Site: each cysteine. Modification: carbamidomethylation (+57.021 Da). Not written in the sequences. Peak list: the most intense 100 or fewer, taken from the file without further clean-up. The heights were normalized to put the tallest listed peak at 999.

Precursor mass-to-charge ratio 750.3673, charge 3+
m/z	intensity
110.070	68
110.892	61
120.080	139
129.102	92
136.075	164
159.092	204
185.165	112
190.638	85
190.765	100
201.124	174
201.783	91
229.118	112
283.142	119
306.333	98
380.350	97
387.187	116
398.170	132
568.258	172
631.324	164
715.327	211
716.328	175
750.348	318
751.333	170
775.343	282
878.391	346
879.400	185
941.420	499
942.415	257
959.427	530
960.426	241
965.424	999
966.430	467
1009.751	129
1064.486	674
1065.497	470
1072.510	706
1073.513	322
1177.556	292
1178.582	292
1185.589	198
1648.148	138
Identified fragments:
y4: 568.258
y5 +F: 715.327
y6 +Y: 878.391
y7 +S: 965.424
y8 +V: 1064.486
y9 +L: 1177.556
b2 +DL: 229.118
b7: 775.343
b9 +PS: 959.427
b10 +I: 1072.510
b11 +L: 1185.589
y1-H2O: 129.102
y3-H2O: 387.187
b9-H2O: 941.420
a2: 201.124
int(SYF): 398.170
immonium F: 120.080
immonium Y: 136.075
y5+i: 716.328
y6+i: 879.400
b9-H2O+i: 942.415
b9+i: 960.426
y7+i: 966.430
y8+i: 1065.497
b10+i: 1073.513
ID: DLDKTSDPSILVSYFYEEK - 99%
Modifications: none
Molecular formula: C102H153N21O36
Calculated monoisotopic mass: 2248.0787 Da
Error: +0.6 ppm
Matched intensity: 78%
Cleavages seen: 9 of 18
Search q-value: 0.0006
Neutral mass: 2248.080 Da

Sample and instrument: The sample originates from Lepeophtheirus salmonis. Peptides were produced with trypsin as the protease. Run on Orbitrap Eclipse, fragmented with HCD.